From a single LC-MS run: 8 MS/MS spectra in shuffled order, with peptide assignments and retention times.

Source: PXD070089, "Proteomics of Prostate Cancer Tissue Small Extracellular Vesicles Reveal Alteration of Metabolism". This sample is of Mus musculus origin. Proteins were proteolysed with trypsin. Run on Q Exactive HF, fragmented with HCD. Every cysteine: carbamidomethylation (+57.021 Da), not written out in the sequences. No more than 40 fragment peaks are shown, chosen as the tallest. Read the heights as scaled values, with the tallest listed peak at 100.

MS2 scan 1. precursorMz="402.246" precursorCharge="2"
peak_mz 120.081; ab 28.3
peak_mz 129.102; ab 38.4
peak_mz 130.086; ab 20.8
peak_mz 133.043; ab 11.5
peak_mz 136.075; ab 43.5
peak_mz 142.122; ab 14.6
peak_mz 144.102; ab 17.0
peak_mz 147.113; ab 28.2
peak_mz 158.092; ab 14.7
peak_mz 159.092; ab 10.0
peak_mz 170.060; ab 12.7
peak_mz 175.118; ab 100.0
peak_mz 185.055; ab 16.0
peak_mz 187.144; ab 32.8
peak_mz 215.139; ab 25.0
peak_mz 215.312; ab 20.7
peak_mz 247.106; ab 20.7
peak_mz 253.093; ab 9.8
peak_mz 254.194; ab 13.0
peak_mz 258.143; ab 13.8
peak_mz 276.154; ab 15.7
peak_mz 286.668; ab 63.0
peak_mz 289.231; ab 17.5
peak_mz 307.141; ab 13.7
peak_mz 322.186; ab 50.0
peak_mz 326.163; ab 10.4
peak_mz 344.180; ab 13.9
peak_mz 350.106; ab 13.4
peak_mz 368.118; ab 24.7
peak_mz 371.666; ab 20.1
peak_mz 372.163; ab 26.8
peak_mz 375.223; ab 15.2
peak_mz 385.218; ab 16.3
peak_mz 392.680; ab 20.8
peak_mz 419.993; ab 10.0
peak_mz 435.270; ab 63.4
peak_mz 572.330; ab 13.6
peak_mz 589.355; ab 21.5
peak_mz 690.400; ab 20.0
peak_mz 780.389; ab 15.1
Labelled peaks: 147.11 -> y1; 276.15 -> y2; 375.22 -> y3; 589.36 -> y5; 690.40 -> y6; 215.14 -> b2; 129.10 -> y1-H2O; 130.09 -> y1-NH3; 258.14 -> y2-H2O; 572.33 -> y5-NH3; 286.67 -> y5-NH3²⁺; 187.14 -> a2
Rank 1: LTTLVEK
ID confidence: confident, 99%
RT: 17.3 min

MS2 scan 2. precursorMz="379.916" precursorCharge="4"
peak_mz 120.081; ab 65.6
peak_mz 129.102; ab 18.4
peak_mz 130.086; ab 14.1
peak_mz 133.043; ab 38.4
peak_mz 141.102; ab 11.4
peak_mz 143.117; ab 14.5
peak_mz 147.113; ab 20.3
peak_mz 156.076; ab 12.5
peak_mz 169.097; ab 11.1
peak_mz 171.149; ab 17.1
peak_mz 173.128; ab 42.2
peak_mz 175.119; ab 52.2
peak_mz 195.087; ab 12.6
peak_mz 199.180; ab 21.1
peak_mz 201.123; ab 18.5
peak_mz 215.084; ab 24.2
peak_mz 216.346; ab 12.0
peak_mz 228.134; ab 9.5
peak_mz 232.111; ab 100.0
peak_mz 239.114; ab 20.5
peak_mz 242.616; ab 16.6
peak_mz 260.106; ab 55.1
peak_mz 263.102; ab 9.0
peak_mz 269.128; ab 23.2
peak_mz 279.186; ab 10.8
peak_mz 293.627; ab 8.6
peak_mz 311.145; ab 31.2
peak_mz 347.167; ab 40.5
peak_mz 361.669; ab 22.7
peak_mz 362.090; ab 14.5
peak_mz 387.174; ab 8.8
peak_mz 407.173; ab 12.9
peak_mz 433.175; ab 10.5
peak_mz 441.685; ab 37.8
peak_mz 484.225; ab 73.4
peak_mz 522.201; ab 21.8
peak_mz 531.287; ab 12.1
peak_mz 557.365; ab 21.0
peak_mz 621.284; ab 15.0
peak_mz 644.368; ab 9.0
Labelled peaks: 175.12 -> y1; 347.17 -> y3; 484.23 -> y4; 242.62 -> y4²⁺; 621.28 -> y5; 311.15 -> y5²⁺; 361.67 -> y6²⁺; 441.69 -> y7²⁺; 260.11 -> b2; 407.17 -> b3; 522.20 -> b4; 433.18 -> y7-NH3²⁺; 133.04 -> a1; 232.11 -> a2; 195.09 -> int. HG; 239.11 -> int. TH; 263.10 -> int. FD; 120.08 -> immonium F
Rank 1: CVFDLCTHHGDR
ID confidence: confident, 99%
RT: 22.1 min

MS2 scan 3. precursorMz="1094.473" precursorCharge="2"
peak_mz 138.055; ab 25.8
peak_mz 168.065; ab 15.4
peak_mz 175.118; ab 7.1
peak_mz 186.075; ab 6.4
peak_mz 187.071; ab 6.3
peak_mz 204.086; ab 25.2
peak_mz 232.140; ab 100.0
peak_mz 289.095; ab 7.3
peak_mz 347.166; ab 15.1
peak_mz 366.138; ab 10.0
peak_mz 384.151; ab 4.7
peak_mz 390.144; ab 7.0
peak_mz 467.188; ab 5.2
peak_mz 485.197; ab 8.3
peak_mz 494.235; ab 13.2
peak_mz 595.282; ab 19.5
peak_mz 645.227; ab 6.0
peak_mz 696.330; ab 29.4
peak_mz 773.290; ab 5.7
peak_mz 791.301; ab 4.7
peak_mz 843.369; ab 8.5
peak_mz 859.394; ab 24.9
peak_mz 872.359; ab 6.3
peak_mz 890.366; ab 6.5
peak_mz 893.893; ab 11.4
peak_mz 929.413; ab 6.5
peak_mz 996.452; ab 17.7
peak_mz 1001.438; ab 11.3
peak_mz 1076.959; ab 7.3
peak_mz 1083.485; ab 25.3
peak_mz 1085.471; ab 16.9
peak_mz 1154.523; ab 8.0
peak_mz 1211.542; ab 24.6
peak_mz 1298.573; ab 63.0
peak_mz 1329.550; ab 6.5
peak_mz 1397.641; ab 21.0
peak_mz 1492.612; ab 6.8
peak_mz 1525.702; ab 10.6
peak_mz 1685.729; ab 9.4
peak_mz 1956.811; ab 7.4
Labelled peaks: 175.12 -> y1; 232.14 -> y2; 347.17 -> y3; 494.24 -> y4; 595.28 -> y5; 696.33 -> y6; 859.39 -> y7; 996.45 -> y8; 1083.49 -> y9; 1154.52 -> y10; 1211.54 -> y11; 1298.57 -> y12; 1397.64 -> y13; 1525.70 -> y14; 1685.73 -> y15; 843.37 -> y15²⁺; 893.89 -> y16²⁺; 929.41 -> y17²⁺; 1001.44 -> y19²⁺; 187.07 -> b2; 791.30 -> b8; 890.37 -> b9; 1329.55 -> b14; 1492.61 -> b15; 1956.81 -> b19; 384.15 -> b5-H2O; 485.20 -> b6-H2O; 645.23 -> b7-H2O; 773.29 -> b8-H2O; 872.36 -> b9-H2O; 1085.47 -> p-H2O²⁺; 289.10 -> int. CQ; 390.14 -> int. TCQ
Rank 1: GEGSATCQVSGASHYTTFDGR
ID confidence: confident, 99%
RT: 26.2 min

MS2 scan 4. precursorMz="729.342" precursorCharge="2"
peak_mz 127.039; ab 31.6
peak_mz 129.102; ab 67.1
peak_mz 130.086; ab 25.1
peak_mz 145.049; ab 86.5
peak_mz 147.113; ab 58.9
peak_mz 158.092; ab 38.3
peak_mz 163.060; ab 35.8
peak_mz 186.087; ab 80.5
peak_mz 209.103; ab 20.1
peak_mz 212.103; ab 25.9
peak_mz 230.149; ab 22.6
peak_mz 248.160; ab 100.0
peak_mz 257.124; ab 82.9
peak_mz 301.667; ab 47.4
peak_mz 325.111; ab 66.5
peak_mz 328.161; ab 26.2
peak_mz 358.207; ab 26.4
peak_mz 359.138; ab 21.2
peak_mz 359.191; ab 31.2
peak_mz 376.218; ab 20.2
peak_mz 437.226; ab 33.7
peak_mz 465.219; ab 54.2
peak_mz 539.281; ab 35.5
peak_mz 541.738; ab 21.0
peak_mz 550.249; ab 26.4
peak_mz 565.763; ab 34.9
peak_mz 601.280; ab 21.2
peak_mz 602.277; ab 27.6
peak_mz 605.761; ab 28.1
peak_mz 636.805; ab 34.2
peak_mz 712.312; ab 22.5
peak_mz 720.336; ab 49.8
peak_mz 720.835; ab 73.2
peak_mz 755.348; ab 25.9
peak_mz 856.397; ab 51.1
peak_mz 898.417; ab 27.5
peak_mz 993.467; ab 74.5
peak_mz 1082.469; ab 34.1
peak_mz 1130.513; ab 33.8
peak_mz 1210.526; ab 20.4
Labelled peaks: 147.11 -> y1; 248.16 -> y2; 376.22 -> y3; 539.28 -> y4; 755.35 -> y6; 856.40 -> y7; 993.47 -> y8; 1130.51 -> y9; 565.76 -> y9²⁺; 601.28 -> y10²⁺; 636.81 -> y11²⁺; 186.09 -> b2; 257.12 -> b3; 328.16 -> b4; 465.22 -> b5; 602.28 -> b6; 1082.47 -> b10; 541.74 -> b10²⁺; 1210.53 -> b11; 605.76 -> b11²⁺; 129.10 -> y1-H2O; 130.09 -> y1-NH3; 230.15 -> y2-H2O; 358.21 -> y3-H2O; 359.19 -> y3-NH3; 158.09 -> a2; 437.23 -> a5; 720.34 -> p-H2O²⁺; 720.84 -> p-NH3²⁺; 209.10 -> int. AH
Rank 1: NAAAHHTSEYQTK
ID confidence: confident, 99%
RT: 8.1 min

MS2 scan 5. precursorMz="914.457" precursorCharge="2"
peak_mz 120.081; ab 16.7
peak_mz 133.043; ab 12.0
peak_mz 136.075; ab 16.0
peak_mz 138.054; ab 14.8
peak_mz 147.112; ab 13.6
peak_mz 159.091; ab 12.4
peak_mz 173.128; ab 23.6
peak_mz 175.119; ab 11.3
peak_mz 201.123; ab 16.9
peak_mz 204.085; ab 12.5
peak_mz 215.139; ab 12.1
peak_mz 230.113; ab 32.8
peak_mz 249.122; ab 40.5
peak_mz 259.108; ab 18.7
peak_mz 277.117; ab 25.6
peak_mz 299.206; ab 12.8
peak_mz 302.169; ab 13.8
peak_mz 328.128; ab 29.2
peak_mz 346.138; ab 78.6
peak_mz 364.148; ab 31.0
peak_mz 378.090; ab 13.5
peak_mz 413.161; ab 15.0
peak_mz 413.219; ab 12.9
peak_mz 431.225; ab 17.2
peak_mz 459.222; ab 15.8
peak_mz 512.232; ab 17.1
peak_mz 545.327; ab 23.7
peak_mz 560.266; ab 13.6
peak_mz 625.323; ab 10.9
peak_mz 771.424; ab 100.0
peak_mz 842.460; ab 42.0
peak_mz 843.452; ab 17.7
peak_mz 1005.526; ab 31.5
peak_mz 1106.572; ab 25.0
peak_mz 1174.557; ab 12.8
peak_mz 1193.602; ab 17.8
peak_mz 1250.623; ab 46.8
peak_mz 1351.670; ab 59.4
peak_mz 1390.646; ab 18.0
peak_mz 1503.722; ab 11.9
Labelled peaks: 147.11 -> y1; 545.33 -> y5; 771.42 -> y7; 842.46 -> y8; 1005.53 -> y9; 1106.57 -> y10; 1193.60 -> y11; 1250.62 -> y12; 1351.67 -> y13; 277.12 -> b2; 364.15 -> b3; 413.22 -> y8-NH3²⁺; 259.11 -> b2-H2O; 346.14 -> b3-H2O; 459.22 -> b4-H2O; 560.27 -> b5-H2O; 249.12 -> a2; 173.13 -> int. SI-CO; 201.12 -> int. SI; 215.14 -> int. IT; 302.17 -> int. SIT; 512.23 -> int. PEGEV; 120.08 -> immonium F; 136.08 -> immonium Y
Rank 1: EFSITGSTYAPEGEVLK
ID confidence: confident, 99%
RT: 41.9 min

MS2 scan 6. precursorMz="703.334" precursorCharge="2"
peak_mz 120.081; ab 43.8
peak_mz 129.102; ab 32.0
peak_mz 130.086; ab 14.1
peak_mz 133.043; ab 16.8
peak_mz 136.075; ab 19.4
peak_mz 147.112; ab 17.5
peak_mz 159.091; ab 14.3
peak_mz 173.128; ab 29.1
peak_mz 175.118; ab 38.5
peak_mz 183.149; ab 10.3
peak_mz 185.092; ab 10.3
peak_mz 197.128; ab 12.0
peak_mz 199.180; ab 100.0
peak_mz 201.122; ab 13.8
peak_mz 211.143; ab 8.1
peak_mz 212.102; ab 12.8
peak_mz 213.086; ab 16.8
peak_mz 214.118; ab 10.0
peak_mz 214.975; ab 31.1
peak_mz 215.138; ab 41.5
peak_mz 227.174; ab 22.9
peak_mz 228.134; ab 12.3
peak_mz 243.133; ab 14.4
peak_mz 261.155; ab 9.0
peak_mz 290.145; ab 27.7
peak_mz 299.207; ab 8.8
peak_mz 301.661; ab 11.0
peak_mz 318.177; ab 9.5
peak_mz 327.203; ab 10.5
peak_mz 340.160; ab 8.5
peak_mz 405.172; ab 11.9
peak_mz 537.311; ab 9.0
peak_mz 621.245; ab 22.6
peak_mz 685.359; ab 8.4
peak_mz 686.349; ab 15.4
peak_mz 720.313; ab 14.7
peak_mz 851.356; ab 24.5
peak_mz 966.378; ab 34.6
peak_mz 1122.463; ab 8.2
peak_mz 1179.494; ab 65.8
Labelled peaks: 175.12 -> y1; 290.15 -> y2; 405.17 -> y3; 621.25 -> y5; 720.31 -> y6; 851.36 -> y7; 966.38 -> y8; 1122.46 -> y10; 1179.49 -> y11; 227.17 -> b2; 686.35 -> b7; 199.18 -> a2; 173.13 -> int. VT-CO; 201.12 -> int. VT; 214.12 -> int. GGV; 228.13 -> int. IGG; 327.20 -> int. IGGV
Rank 1: LIGGVDMVTDDDR
ID confidence: confident, 99%
RT: 33.9 min

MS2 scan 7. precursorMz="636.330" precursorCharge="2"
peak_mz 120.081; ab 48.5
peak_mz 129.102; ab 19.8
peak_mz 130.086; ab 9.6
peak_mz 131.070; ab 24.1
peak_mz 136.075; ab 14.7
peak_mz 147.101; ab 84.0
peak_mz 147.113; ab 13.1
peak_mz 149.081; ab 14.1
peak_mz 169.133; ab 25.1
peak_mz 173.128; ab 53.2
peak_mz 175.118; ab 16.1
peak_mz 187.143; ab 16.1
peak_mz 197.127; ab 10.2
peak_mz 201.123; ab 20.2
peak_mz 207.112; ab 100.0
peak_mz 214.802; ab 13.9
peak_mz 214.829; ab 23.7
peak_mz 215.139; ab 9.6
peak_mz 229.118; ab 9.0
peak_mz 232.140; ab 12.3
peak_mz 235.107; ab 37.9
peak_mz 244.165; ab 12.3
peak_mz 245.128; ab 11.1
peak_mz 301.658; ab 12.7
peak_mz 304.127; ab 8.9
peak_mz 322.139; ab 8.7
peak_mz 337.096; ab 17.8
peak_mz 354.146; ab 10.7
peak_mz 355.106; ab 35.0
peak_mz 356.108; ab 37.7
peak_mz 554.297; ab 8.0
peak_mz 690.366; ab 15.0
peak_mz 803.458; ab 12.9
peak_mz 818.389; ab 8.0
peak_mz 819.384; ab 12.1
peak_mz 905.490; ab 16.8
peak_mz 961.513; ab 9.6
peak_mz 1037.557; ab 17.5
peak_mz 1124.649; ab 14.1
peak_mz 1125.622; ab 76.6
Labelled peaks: 147.11 -> y1; 690.37 -> y6; 803.46 -> y7; 1037.56 -> y9; 235.11 -> b2; 322.14 -> b3; 129.10 -> y1-H2O; 130.09 -> y1-NH3; 304.13 -> b3-H2O; 207.11 -> a2; 120.08 -> immonium F
Rank 1: SFSFLEDSLVK
ID confidence: confident, 99%
RT: 50.7 min

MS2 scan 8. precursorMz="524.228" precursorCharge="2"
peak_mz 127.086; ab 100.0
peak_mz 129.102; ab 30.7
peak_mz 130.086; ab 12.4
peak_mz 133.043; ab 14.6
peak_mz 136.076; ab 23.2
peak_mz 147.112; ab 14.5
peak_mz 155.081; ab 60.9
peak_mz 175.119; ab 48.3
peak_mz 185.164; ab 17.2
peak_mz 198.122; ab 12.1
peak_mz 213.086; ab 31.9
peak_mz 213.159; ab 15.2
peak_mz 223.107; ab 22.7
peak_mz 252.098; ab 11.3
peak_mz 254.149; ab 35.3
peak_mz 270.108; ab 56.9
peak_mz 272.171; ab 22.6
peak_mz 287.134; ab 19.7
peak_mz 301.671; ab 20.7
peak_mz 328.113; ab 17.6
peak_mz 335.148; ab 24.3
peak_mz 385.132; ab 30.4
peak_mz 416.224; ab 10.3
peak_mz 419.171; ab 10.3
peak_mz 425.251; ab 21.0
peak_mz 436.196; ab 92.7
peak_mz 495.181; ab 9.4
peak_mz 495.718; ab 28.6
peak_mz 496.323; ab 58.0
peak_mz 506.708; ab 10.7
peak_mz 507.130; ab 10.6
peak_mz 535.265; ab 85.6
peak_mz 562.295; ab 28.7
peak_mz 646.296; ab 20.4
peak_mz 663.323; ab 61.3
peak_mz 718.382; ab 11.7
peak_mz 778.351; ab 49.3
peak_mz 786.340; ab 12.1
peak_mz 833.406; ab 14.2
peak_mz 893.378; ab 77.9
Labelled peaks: 175.12 -> y1; 335.15 -> y2; 436.20 -> y3; 535.27 -> y4; 663.32 -> y5; 778.35 -> y6; 893.38 -> y7; 495.72 -> y8²⁺; 155.08 -> b2; 270.11 -> b3; 385.13 -> b4; 419.17 -> y3-NH3; 646.30 -> y5-NH3; 252.10 -> b3-H2O; 495.18 -> b5-H2O; 127.09 -> a2; 213.09 -> int. PD; 328.11 -> int. PDD; 133.04 -> immonium C(cam)
Rank 1: GPDDQVTCR
ID confidence: confident, 99%
RT: 9.6 min